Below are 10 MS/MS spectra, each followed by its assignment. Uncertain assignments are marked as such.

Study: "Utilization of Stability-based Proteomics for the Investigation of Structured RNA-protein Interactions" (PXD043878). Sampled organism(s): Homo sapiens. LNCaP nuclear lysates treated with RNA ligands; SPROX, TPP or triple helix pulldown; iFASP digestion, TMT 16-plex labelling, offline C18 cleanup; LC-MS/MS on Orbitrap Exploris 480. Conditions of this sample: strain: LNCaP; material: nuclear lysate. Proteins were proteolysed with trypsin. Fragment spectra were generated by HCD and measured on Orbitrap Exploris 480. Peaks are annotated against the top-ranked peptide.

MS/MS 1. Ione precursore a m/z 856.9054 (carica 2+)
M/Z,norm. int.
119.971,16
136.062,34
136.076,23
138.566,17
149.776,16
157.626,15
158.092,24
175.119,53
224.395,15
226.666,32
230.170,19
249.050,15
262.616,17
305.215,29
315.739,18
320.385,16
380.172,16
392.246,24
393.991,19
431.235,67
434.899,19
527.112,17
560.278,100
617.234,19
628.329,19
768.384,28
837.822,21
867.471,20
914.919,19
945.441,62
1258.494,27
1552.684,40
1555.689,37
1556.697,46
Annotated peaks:
  175.119 y1 +R
  431.235 y4 +GQA
  560.278 y5 +E
  945.441 y9
  392.246 b1 +[TMTpro]-S
  768.384 b5
  158.092 y1-NH3
  305.215 intact tag
ID: [TMTpro]-SFGGDAQADEGQAR (85%)
Molecular formula: C64[13C]7H110N20[15N]2O27; Observed mass: 1711.796 Da; Cleavage: one end was not made by the enzyme

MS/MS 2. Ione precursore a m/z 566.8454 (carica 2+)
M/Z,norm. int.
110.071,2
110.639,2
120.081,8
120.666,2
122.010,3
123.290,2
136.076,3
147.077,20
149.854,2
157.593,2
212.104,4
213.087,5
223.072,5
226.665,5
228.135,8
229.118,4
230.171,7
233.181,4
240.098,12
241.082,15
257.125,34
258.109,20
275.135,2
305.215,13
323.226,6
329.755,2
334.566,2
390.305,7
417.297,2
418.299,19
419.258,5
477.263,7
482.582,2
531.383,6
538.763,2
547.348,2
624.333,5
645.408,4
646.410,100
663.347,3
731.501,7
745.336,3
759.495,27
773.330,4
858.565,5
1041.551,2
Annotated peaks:
  147.077 y1 +Q
  275.135 y2 +Q
  418.299 b1 +[TMTpro]-L
  531.383 b2 +L
  646.410 b3 +D
  759.495 b4 +L
  858.565 b5 +V
  257.125 y2-H2O
  258.109 y2-NH3
  390.305 a1
  731.501 a4
  228.135 internal VQ
  229.118 internal LD
  305.215 intact tag
ID: [TMTpro]-LLDLVQQ (99%)
Molecular formula: C45[13C]7H90N10[15N]2O15; Observed mass: 1131.676 Da; Cleavage: one end was not made by the enzyme

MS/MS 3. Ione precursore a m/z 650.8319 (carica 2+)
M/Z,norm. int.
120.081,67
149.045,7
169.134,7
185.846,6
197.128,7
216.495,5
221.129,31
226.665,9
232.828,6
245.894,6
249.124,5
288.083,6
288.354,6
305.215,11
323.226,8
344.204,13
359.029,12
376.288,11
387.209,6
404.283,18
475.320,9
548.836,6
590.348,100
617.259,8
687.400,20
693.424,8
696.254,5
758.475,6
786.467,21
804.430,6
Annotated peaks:
  404.283 b1 +[TMTpro]-V
  475.320 b2 +A
  590.348 b3 +D
  687.400 b4 +P
  786.467 b5 +V
  376.288 a1
  758.475 a5
  169.134 internal PV-CO
  197.128 internal PV
  221.129 internal TF-CO
  249.124 internal TF
  120.081 immonium F
  305.215 intact tag
ID: [TMTpro]-VADPVVTFC[Methylthio] (98%)
Molecular formula: C52[13C]7H94N10[15N]2O16S2; Observed mass: 1299.649 Da; Cleavage: one end was not made by the enzyme

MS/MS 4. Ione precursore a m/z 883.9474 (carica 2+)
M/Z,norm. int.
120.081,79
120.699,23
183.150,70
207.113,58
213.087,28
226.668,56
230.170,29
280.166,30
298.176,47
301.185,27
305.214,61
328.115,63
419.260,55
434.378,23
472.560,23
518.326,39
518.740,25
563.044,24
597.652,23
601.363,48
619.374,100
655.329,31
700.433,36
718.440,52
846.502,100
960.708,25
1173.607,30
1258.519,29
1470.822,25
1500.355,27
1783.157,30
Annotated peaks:
  419.260 b1 +[TMTpro]-N
  518.326 b2 +V
  619.374 b3 +T
  718.440 b4 +V
  846.502 b5 +Q
  1173.607 b8 +PDD
  601.363 b3-H2O
  700.433 b4-H2O
  213.087 internal PD
  280.166 internal PIS-H2O
  298.176 internal PIS
  328.115 internal PDD
  120.081 immonium F
  305.214 intact tag
ID: [TMTpro]-NVTVQPDDPISFM (99%)
Molecular formula: C72[13C]7H124N16[15N]2O25S; Observed mass: 1765.880 Da; Cleavage: one end was not made by the enzyme

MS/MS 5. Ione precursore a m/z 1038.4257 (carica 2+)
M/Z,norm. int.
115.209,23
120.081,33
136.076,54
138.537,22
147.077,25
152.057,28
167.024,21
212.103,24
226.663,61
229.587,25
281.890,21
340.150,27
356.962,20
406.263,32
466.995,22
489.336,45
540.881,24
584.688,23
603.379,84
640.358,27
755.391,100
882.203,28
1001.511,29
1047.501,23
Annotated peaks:
  406.263 b1 +[TMTpro]-T
  640.358 b3 +YA
  755.391 b4 +D
  1047.501 b6 +YE
  136.076 immonium Y
ID: [TMTpro]-TYADYESVNEC[Methylthio]M[Oxidation]EGV (75%)
Observed mass: 2074.837 Da

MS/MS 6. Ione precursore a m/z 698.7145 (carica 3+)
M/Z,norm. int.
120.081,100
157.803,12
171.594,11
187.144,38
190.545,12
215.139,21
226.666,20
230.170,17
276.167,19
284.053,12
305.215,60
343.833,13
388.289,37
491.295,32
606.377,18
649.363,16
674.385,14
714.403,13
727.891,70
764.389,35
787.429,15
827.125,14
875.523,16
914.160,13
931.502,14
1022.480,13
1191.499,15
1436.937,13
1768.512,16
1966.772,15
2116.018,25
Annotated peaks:
  491.295 b1 +[TMTpro]-W
  649.363 b3 +GT
  764.389 b4 +D
  1022.480 b6 +EE
  727.891 b7(2+) +K[TMTpro]
  120.081 immonium F
  305.215 intact tag
ID: [TMTpro]-WGTDEEK[TMTpro]FITIF (80%)
Observed mass: 2093.122 Da

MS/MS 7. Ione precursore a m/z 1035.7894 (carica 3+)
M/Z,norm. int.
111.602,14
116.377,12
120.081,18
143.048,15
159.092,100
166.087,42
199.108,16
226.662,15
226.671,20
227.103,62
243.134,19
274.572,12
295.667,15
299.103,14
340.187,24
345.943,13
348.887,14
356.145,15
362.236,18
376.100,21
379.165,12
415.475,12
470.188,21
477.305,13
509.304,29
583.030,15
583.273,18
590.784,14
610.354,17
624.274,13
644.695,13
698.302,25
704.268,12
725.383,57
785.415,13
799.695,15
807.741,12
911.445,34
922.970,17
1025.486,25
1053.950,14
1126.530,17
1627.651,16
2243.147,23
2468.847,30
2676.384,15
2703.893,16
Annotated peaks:
  166.087 y1 +F
  362.236 b1 +[TMTpro]-G
  509.304 b2 +F
  610.354 b3 +T
  725.383 b4 +D
  911.445 b6 +AD
  1025.486 b7 +N
  1126.530 b8 +T
  340.187 internal PEL
  356.145 internal EPE
  376.100 internal C[Methylthio]PE
  470.188 internal PEEN
  583.273 internal PEENL
  698.302 internal PEENLD
  120.081 immonium F
  159.092 immonium W
ID: [TMTpro]-GFTDADNTWEPEENLDC[Methylthio]PELIEAF (90%)
Molecular formula: C130[13C]7H198N28[15N]2O48S2; Observed mass: 3104.346 Da; Cleavage: one end was not made by the enzyme

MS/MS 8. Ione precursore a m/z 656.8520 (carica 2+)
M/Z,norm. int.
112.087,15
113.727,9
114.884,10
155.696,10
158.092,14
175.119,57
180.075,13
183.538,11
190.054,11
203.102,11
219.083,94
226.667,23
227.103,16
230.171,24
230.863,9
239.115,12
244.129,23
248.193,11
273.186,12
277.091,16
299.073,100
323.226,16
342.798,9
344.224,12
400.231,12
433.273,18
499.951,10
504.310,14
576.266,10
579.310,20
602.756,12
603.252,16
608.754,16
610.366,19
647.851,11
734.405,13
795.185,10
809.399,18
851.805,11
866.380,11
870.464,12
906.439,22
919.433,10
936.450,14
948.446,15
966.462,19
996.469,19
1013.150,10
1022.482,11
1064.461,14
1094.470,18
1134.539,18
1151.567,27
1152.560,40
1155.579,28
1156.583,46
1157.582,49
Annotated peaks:
  175.119 y1 +R
  579.310 y5
  809.399 y7 +TE
  433.273 b1 +[TMTpro]-Q
  504.310 b2 +A
  734.405 b4 +TE
  158.092 y1-NH3
  647.851 prec-H2O(2+)
  112.087 immonium R-NH3
ID: [TMTpro]-QATETTTTR (50%)
Observed mass: 1311.689 Da

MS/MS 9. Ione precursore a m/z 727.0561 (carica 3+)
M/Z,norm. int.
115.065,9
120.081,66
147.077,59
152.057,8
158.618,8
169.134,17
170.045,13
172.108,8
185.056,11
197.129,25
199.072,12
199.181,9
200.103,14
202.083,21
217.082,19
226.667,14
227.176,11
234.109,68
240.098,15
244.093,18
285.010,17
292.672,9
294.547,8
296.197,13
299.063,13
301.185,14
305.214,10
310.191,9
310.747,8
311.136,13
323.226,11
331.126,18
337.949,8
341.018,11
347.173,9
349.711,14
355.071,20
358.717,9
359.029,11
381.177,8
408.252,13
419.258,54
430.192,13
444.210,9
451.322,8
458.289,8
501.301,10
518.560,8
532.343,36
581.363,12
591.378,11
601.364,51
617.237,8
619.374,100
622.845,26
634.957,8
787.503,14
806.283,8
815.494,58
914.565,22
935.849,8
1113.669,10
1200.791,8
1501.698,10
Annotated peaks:
  147.077 y1 +Q
  234.109 y2 +S
  381.177 y3 +F
  419.258 b1 +[TMTpro]-N
  532.343 b2 +L
  619.374 b3 +S
  815.494 b5 +PV
  914.565 b6 +V
  217.082 y2-NH3
  601.364 b3-H2O
  591.378 a3
  787.503 a5
  169.134 internal PV-CO
  172.108 internal QA-CO
  197.129 internal PV
  199.181 internal LL-CO
  200.103 internal QA
  202.083 internal SN
  227.176 internal LL
  244.093 internal NE
  296.197 internal PVV
  331.126 internal SNE
  347.173 internal QAF
  430.192 internal VSNE
  444.210 internal SNEL
  120.081 immonium F
  305.214 intact tag
ID: [TMTpro]-NLSPVVSNELLEQAFSQ (99%)
Molecular formula: C90[13C]7H156N22[15N]2O32; Observed mass: 2178.146 Da; Cleavage: one end was not made by the enzyme

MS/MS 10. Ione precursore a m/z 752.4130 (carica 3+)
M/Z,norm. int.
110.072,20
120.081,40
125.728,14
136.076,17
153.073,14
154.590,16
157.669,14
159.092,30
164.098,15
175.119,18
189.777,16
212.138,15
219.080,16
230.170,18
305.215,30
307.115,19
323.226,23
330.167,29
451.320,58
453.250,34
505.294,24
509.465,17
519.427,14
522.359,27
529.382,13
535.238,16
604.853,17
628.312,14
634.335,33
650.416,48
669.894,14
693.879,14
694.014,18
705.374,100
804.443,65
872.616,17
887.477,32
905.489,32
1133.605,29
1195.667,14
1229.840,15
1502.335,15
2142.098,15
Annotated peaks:
  451.320 y1 +K[TMTpro]
  522.359 y2 +A
  650.416 y4 +GA
  505.294 b2 +[TMTpro]-AE
  634.335 b3 +E
  705.374 b4 +A
  804.443 b5 +V
  905.489 b6 +T
  1133.605 b8 +LD
  887.477 b6-H2O
  330.167 internal TLD
  305.215 intact tag
ID: [TMTpro]-AEEAVTLDMLDLGAAK[TMTpro] (99%)
Molecular formula: C86[13C]14H169N19[15N]4O32S; Observed mass: 2254.217 Da; Cleavage: one end was not made by the enzyme